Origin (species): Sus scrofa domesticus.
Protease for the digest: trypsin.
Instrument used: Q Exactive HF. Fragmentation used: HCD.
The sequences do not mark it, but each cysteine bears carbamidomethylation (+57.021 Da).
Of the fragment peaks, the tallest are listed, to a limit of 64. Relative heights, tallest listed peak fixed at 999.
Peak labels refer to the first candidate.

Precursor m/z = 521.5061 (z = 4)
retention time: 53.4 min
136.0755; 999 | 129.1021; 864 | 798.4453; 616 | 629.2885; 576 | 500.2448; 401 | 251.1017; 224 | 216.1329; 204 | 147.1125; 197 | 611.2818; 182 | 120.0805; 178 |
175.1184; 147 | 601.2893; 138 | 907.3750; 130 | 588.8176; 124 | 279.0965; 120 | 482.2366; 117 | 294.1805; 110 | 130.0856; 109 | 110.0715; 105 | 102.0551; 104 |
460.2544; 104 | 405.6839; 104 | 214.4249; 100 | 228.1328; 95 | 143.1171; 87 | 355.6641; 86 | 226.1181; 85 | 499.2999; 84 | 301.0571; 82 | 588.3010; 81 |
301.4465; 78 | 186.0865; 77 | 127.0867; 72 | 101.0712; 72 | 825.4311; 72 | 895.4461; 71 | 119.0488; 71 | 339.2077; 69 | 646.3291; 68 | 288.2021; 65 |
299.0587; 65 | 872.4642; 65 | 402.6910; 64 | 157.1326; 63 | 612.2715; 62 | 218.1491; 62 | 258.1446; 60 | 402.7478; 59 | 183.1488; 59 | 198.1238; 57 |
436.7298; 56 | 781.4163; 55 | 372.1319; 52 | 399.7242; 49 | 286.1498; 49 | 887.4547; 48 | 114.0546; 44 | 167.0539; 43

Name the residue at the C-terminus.
That is lysine (K).

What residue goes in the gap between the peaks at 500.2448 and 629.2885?
The residue matching the gap of 129.0437 is glutamate (E), residue mass 129.0426.

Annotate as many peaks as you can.
147.1125 y1 | 460.2544 y4 | 588.3010 y5 | 798.4453 y7 | 399.7242 y7²⁺ | 588.8176 y10²⁺ | 646.3291 y11²⁺ | 286.1498 b2 | 500.2448 b4 | 629.2885 b5 | 907.3750 b7 | 129.1021 y1-H2O | 130.0856 y1-NH3 | 258.1446 y2-NH3 | 781.4163 y7-NH3 | 482.2366 b4-H2O | 611.2818 b5-H2O | 612.2715 b5-NH3 | 102.0551 a1 | 601.2893 a5 | 186.0865 int(QG) | 198.1238 int(SK-H2O) | 216.1329 int(SK) | 251.1017 int(YS) | 279.0965 int(YD) | 101.0712 imm(Q) | 136.0755 imm(Y)

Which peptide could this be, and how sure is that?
{"ERVDEYDYSKPIQGQQK": "near certain, 99%"}